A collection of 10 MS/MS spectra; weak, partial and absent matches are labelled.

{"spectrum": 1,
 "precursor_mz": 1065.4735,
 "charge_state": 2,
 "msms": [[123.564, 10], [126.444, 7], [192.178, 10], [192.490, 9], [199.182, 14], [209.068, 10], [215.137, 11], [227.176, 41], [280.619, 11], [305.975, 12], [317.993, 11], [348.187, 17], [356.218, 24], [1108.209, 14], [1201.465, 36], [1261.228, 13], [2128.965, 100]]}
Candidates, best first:
1. IIEIDDQTHGDSNNNDSNK picked at isotope +1 (prob. 0.60)
2. another sequence or form (prob. 0.40)
Measured neutral mass: 2128.932 Da (M+1 peak)
Annotation:
199.18	a2
227.18	b2
348.19	y3
356.22	b3
1201.47	y11

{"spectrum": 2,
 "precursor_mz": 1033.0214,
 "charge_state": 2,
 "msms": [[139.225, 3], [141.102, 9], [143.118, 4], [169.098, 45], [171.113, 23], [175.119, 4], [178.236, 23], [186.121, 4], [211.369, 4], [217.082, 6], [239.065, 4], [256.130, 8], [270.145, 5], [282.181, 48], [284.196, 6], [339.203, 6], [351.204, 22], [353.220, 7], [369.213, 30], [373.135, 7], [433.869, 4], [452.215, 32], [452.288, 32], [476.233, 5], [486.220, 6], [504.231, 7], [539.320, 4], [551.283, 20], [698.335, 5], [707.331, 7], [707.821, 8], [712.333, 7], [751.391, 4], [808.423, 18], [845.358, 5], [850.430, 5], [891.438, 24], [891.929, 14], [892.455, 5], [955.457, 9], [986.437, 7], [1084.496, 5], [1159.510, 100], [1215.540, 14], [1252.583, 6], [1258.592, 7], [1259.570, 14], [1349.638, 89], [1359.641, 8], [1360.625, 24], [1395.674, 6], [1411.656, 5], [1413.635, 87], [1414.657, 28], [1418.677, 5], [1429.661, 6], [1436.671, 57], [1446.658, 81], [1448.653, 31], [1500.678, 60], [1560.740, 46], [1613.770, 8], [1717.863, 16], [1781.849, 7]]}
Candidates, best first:
1. VALPALSPTMEM(+15.99)GSIVSW(+31.99)K (prob. 0.90)
Mass error: +0.5 ppm; Share of listed intensity explained: 49%; Source protein: dihydrolipoyllysine-residue acetyltransferase (LOC113507738, A0A7E5X265); Organism: Trichoplusia ni; Measured neutral mass: 2064.028 Da; Residues whose order the peaks leave open: V1-A2, P4-A5, P8-T9, S14-I15, S17-K19
Annotation:
143.12	a2
171.11	b2
282.18	ALP internal
284.20	b3
353.22	ALPA internal
369.21	PALS internal
452.22	y3
452.29	b5
551.28	y4
707.33	y12^2
751.39	y6
808.42	y7
891.44	y16^2
955.46	y8
1084.50	y9
1215.54	y10
1252.58	y11-CH4SO
1349.64	y12-CH4SO
1413.64	y12
1436.67	y13-CH4SO
1500.68	y13
1613.77	y14
1781.85	y16

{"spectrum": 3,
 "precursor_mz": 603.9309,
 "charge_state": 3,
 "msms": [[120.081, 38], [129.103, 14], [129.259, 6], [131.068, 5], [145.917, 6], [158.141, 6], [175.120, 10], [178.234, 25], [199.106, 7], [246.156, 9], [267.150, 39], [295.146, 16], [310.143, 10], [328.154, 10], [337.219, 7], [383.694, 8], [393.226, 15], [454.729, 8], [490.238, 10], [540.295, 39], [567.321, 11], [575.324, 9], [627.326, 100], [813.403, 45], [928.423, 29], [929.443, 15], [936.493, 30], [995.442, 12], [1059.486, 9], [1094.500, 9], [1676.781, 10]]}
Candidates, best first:
1. FFEPTEMN(+0.98)GESFFAR (prob. 0.90)
Mass error: -0.4 ppm; Share of listed intensity explained: 64%; Measured neutral mass: 1808.771 Da; Residues whose order the peaks leave open: E3-M7, G9-E10
Annotation:
120.08	F immonium
175.12	y1
246.16	y2
267.15	a2
295.15	b2
310.14	EPT-H2O internal
328.15	EPT internal
393.23	y3
540.30	y4
627.33	y5
813.40	y7
928.42	y8

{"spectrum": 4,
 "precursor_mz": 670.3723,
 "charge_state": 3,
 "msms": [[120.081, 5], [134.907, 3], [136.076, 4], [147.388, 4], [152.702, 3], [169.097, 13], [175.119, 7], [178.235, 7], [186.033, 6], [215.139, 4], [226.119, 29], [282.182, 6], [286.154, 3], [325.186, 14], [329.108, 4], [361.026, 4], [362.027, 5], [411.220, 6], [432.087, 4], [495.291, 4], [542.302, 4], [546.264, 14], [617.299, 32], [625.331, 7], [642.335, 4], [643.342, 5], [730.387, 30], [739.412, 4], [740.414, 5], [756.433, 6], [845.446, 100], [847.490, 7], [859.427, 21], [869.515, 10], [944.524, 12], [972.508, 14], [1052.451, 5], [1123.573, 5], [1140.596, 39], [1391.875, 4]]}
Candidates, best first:
1. ISNVQTIIPALELAN(+0.98)QQR (prob. 0.75)
2. ISNVQTIIPALELANQ(+0.98)QR (prob. 0.15)
3. ISNVQTIIPALELANQQ(+0.98)R (prob. 0.10)
The site of the modification is ambiguous.
Measured neutral mass: 2008.095 Da
Annotation (best match):
169.10	PA internal
175.12	y1
215.14	TI internal
282.18	IPA internal
286.15	y2-NH3
542.30	b5
546.26	y4
617.30	y5
625.33	b6-H2O
643.34	b6
730.39	y6
739.41	b7-NH3
756.43	b7
859.43	y7
869.52	b8
972.51	y8
1123.57	y10-NH3
1140.60	y10

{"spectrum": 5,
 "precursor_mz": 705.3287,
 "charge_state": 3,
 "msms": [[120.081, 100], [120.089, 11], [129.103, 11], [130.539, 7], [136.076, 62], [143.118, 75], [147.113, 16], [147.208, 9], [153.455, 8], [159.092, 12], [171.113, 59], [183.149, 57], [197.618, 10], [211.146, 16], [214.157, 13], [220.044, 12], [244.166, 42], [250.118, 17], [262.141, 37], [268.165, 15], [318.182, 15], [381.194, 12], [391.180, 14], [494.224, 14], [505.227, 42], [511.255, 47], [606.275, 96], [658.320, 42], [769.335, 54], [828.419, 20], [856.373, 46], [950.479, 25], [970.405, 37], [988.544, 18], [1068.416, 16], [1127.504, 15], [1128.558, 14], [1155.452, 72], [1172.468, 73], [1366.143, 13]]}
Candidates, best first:
1. AVFPIGNEISDNSYTNEDK picked at isotope +1 (prob. 0.99)
Share of listed intensity explained: 77%; Source protein: RNA exonuclease 5 (LOC113495914, A0A7E5VR12); Organism: Trichoplusia ni; Measured neutral mass: 2112.964 Da (M+1 peak); Residues whose order the peaks leave open: A1-V2, P4-E8, S10-D11
Annotation:
120.08	F immonium
129.10	y1-H2O
136.08	Y immonium
143.12	a2
147.11	y1
171.11	b2
183.15	PI-CO internal
211.15	PI internal
262.14	y2
268.17	PIG internal
318.18	b3
391.18	y3
505.23	y4
511.26	PIGNE internal
606.28	y5
769.34	y6
828.42	b8
856.37	y7
970.41	y8
1068.42	y9-NH3
1155.45	y10-NH3
1172.47	y10

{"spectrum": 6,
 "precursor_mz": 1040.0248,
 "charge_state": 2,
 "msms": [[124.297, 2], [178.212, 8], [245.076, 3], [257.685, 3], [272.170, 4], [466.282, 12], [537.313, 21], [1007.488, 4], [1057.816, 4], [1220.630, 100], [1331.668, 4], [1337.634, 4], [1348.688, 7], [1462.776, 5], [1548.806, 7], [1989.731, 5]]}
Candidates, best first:
1. TADELSLQPGDLVSDAPPPR picked at isotope +1 (prob. 0.90)
Share of listed intensity explained: 82%; Source protein: Intersectin-1-like isoform X1 (LOC113491637, A0A7E5V896); Organism: Trichoplusia ni; Measured neutral mass: 2078.035 Da (M+1 peak); Residues whose order the peaks leave open: T1-L5, S6-L7, P9-D15, P19-R20
Annotation:
245.08	DE internal
272.17	y2
466.28	y4
537.31	y5
1220.63	y12
1331.67	y13-NH3
1348.69	y13
1548.81	y15

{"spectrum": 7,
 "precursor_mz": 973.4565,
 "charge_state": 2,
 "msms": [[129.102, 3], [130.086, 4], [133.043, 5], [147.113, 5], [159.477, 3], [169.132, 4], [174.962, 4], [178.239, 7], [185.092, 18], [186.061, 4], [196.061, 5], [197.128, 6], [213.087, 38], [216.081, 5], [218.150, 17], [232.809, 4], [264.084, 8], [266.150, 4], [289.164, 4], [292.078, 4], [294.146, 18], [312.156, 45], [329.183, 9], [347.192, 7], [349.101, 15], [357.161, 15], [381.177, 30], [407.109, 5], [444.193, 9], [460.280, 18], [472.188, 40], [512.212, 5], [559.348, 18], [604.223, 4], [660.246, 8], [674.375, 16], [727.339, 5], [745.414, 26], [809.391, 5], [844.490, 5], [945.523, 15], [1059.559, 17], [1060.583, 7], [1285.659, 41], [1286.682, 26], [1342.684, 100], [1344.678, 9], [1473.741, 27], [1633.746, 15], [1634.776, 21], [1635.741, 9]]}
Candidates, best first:
1. DPVC(+57.02)MGPENTVADVLEAK picked at isotope +1 (prob. 0.99)
Share of listed intensity explained: 78%; Source protein: Inosine-5'-monophosphate dehydrogenase (LOC113508532, A0A7E5X472); Organism: Trichoplusia ni; Measured neutral mass: 1944.898 Da (M+1 peak); Residues whose order the peaks leave open: D1-P2, P7-E8
Annotation:
129.10	y1-H2O
130.09	y1-NH3
133.04	C(cam) immonium
147.11	y1
169.13	PV-CO internal
185.09	a2
197.13	PV internal
213.09	b2
218.15	y2
264.08	C(+57.02)M-CO internal
292.08	C(+57.02)M internal
294.15	b3-H2O
312.16	b3
329.18	y3-H2O
347.19	y3
349.10	C(+57.02)MG internal
357.16	PVC(+57.02) internal
444.19	a4
460.28	y4
472.19	b4
559.35	y5
660.25	b6
674.38	y6
745.41	y7
844.49	y8
945.52	y9
1059.56	y10
1285.66	y12
1342.68	y13
1473.74	y14
1633.75	y15

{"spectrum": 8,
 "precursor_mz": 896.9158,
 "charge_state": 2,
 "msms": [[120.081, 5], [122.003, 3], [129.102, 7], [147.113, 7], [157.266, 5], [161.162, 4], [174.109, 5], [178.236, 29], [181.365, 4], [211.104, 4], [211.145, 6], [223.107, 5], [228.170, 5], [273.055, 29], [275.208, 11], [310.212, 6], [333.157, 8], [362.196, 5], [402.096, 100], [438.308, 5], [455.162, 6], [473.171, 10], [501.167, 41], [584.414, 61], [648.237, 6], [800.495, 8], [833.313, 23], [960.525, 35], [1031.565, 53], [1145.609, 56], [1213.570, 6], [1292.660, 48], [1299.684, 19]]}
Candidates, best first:
1. C(+39.99)EEVFNAC(+57.02)TDPLVKK (prob. 0.75)
2. another sequence or form (prob. 0.25)
Measured neutral mass: 1791.817 Da
Annotation:
120.08	F immonium
129.10	y1-H2O
147.11	y1
211.15	PL internal
228.17	VK internal
273.06	b2
275.21	y2
310.21	PLV internal
333.16	FNA internal
402.10	b3
438.31	PLVK internal
473.17	a4
501.17	b4
584.41	y5
648.24	b5
800.50	y7
833.31	b7
960.53	y8
1031.57	y9
1145.61	y10
1292.66	y11

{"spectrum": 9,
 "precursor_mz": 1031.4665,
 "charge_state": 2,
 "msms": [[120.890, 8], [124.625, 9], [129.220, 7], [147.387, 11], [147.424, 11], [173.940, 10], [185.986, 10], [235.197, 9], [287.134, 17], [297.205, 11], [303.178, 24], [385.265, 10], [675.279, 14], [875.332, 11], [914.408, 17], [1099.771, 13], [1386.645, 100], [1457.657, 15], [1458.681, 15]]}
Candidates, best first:
1. GSAAWMAPEVFEGSTYTEK picked at isotope +1 (prob. 0.60)
2. another sequence or form (prob. 0.40)
Measured neutral mass: 2060.918 Da (M+1 peak)
Annotation:
287.13	b4
675.28	b7
914.41	y8
1386.65	y12
1457.66	y13

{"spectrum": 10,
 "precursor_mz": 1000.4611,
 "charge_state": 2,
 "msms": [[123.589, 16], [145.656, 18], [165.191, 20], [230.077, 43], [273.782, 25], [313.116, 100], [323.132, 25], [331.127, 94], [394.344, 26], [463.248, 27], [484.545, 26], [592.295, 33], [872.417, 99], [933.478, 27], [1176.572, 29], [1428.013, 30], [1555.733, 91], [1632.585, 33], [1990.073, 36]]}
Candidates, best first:
1. DNTLSEYNEDILESTQK picked at isotope +1 (prob. 0.90)
Share of listed intensity explained: 56%; Source protein: Uncharacterized protein LOC113504477 (LOC113504477, A0A7E5WPE3); Organism: Trichoplusia ni; Measured neutral mass: 1998.908 Da (M+1 peak); Residues whose order the peaks leave open: D1-N2, S5-Y7, N8-E9, D10-L12, S14-K17
Annotation:
230.08	b2
313.12	b3-H2O
331.13	b3
463.25	y4
592.30	y5
933.48	y8
1176.57	y10
1555.73	y13

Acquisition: The study's record names Spodoptera frugiperda and Trichoplusia ni. Cleavage enzyme: trypsin. Note that fragments of known charge are reported as if singly charged.